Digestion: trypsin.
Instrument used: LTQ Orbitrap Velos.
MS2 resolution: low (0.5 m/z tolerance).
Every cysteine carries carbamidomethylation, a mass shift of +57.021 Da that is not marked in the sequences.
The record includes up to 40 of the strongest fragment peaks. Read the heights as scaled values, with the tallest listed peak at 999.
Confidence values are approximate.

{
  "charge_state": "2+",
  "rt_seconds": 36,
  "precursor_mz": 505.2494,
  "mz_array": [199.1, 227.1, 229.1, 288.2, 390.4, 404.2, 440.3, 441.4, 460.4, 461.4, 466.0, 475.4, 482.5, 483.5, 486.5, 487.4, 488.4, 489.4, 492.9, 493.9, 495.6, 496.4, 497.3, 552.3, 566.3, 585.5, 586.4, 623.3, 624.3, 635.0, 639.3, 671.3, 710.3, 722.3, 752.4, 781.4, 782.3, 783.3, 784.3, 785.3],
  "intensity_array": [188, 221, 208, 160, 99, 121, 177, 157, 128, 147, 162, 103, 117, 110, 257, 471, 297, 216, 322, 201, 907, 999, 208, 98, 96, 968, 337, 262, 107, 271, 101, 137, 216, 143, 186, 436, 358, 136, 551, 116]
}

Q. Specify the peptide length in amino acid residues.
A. Number of residues: 9.

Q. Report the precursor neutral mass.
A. Neutral mass: 1008.484 Da; formula: (m/z − 1.00728) × 2.

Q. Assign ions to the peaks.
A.
* 229.1 = b_2
* 288.2 = y_2
* 496.4 = precursor-H2O++
* 566.3 = y_4
* 623.3 = y_5
* 624.3 = y_5 isotope
* 710.3 = y_6
* 722.3 = b_7
* 781.4 = y_7

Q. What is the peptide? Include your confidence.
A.
1. IDASGYDIR, probability 99%